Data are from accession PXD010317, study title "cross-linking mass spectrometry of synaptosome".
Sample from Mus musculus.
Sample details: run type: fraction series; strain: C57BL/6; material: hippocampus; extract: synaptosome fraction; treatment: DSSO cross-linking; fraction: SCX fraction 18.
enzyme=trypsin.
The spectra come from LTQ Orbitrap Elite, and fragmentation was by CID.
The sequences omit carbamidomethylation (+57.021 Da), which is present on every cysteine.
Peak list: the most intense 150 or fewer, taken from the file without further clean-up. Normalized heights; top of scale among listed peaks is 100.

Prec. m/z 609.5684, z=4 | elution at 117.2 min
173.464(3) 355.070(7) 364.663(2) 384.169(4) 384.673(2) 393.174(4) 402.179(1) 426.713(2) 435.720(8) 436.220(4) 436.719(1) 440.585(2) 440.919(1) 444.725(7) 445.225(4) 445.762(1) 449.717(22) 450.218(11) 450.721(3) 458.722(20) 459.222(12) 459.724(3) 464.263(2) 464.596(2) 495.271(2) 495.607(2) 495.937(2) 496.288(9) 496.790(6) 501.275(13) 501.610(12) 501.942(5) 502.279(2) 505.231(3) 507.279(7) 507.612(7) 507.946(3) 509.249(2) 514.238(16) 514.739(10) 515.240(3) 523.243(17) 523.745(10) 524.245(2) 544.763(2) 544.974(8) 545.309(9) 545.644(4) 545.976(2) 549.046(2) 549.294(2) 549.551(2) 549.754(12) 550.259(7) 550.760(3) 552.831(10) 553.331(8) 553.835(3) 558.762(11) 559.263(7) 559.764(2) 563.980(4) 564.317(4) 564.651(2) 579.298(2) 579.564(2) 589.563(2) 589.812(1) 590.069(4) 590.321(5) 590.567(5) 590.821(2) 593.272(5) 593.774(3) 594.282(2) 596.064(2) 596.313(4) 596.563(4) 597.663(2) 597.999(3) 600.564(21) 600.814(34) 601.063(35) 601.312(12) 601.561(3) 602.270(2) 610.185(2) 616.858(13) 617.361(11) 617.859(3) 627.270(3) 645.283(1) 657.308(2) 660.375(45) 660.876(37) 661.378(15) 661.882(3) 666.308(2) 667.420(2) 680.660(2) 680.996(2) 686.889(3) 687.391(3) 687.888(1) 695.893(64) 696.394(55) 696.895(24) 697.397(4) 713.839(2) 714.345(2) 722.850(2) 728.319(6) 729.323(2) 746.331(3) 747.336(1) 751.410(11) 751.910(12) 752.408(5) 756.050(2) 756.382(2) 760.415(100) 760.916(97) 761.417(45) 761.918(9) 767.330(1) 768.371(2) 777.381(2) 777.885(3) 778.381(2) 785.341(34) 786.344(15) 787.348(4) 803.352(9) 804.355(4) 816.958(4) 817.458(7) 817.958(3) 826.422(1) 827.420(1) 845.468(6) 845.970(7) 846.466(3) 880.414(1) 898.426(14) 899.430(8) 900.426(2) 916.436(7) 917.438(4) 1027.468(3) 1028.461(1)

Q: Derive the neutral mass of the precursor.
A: Multiplying (m/z − 1.00728) by 4 gives a neutral mass of 2434.244 Da.

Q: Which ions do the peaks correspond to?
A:
364.66  b6-H2O^2
393.17  b7-H2O^2
402.18  b7^2
440.59  y11^3
440.92  y11^3 M+1
445.76  y7^2
449.72  b8-H2O^2
450.22  b8-H2O^2 M+1
450.72  b8-H2O^2 M+2
458.72  b8^2
459.22  b8^2 M+1
459.72  b8^2 M+2
464.26  y12^3
464.60  y12^3 M+1
496.29  y8^2
496.79  y8^2 M+1
507.28  y13^3
507.61  y13^3 M+1
507.95  y13^3 M+2
514.24  b9-H2O^2
514.74  b9-H2O^2 M+1
515.24  b9-H2O^2 M+2
523.24  b9^2
523.75  b9^2 M+1
524.25  b9^2 M+2
544.97  y14^3
545.31  y14^3 M+1
545.64  y14^3 M+2
545.98  y14^3 M+3
549.75  b10-H2O^2
550.26  b10-H2O^2 M+1
550.76  b10-H2O^2 M+2
552.83  y9^2
553.33  y9^2 M+1
553.84  y9^2 M+2
558.76  b10^2
559.26  b10^2 M+1
559.76  b10^2 M+2
563.98  y15^3
564.32  y15^3 M+1
564.65  y15^3 M+2
593.27  b11-H2O^2
593.77  b11-H2O^2 M+1
597.66  y16^3
598.00  y16^3 M+1
616.86  y10^2
617.36  y10^2 M+1
617.86  y10^2 M+2
627.27  b5-H2O
645.28  b5
660.38  y11^2
660.88  y11^2 M+1
661.38  y11^2 M+2
661.88  y11^2 M+3
666.31  b12^2
686.89  y12-H2O^2
687.39  y12-H2O^2 M+1
687.89  y12-H2O^2 M+2
695.89  y12^2
696.39  y12^2 M+1
696.90  y12^2 M+2
697.40  y12^2 M+3
713.84  b13-H2O^2
714.35  b13-H2O^2 M+1
722.85  b13^2
728.32  b6-H2O
729.32  b6-H2O M+1
746.33  b6
747.34  b6 M+1
751.41  y13-H2O^2
751.91  y13-H2O^2 M+1
752.41  y13-H2O^2 M+2
760.42  y13^2
760.92  y13^2 M+1
761.42  y13^2 M+2
761.92  y13^2 M+3
785.34  b7-H2O
786.34  b7-H2O M+1
787.35  b7-H2O M+2
803.35  b7
804.36  b7 M+1
816.96  y14^2
817.46  y14^2 M+1
817.96  y14^2 M+2
845.47  y15^2
845.97  y15^2 M+1
846.47  y15^2 M+2
898.43  b8-H2O
899.43  b8-H2O M+1
900.43  b8-H2O M+2
916.44  b8
917.44  b8 M+1
1027.47  b9-H2O

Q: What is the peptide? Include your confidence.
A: ETREETGIEASQLTIIEGFRR
Confidence in the match: 99%
Other contenders: nothing close

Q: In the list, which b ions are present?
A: b5, b6, b7, b8, b9, b10, b12 and b13.

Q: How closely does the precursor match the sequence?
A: From the calculated m/z, 609.5686, an error of -0.3 ppm follows.